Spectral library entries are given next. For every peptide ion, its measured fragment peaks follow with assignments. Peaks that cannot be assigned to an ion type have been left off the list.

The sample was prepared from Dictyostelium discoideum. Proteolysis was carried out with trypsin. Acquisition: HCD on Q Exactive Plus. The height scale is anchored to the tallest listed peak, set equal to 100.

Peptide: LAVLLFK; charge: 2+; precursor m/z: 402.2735
  129.1024 16 y1-18
  130.0863 12 y1-17
  143.1172 10 AV-28 internal
  147.1128 22 y1
  157.1337 62 a2
  171.1126 13 AV internal
  185.1287 64 b2
  185.1645 12 VL-28 internal
  199.1803 7 LL-28 internal
  213.1595 19 VL internal
  227.1751 7 LL internal
  284.1966 35 b3
  294.1810 41 y2
  326.2443 11 VLL internal
  397.2815 7 b4
  407.2667 24 y3
  520.3484 29 y4
  619.4180 100 y5
  690.4544 60 y6
ID confidence: 0.99

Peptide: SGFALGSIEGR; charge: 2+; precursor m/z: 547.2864
  158.0918 6 y1-17
  173.1284 7 SI-28 internal
  175.1192 11 y1
  201.1236 6 SI internal
  219.1125 5 FA internal
  232.1407 21 y2
  292.1291 41 b3
  361.1864 8 y3
  363.1670 27 b4
  448.2557 9 a5
  474.2676 6 y4
  475.2604 8 y9(2+)
  476.2520 22 b5
  533.2725 6 b6
  561.2990 15 y5
  618.3210 100 y6
  731.4048 43 y7
  802.4427 27 y8
ID confidence: 0.99

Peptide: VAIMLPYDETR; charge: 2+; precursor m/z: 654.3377
  136.0759 13 immonium Y
  143.1180 9 a2
  171.1130 20 b2
  175.1196 11 y1
  217.1372 12 IM-28 internal
  245.1320 15 IM internal
  276.1663 11 y2
  284.1970 27 b3
  316.1693 7 AIM internal
  376.1511 6 PYD internal
  405.2101 9 y3
  415.2372 19 b4
  429.2530 7 AIML internal
  500.3276 7 a5
  528.3223 18 b5
  569.2858 8 y9(2+)
  683.3058 5 y5
  780.3528 100 y6
  893.4363 25 y7
  1024.4767 26 y8
  1137.5614 6 y9
ID confidence: 0.99

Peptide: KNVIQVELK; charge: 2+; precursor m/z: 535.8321
  129.1026 100 y1-18
  130.0866 22 y1-17
  147.1130 33 y1
  226.1189 16 b2-17
  260.1970 25 y2
  327.2024 8 NVI internal
  341.2183 8 VIQ internal
  371.2281 8 y3-18
  488.3102 9 y4
  527.3225 12 parent-17(2+)
  616.3690 10 y5
  729.4568 15 y6
  811.4747 11 b7
  828.5198 12 y7
  942.5616 30 y8
ID confidence: 0.99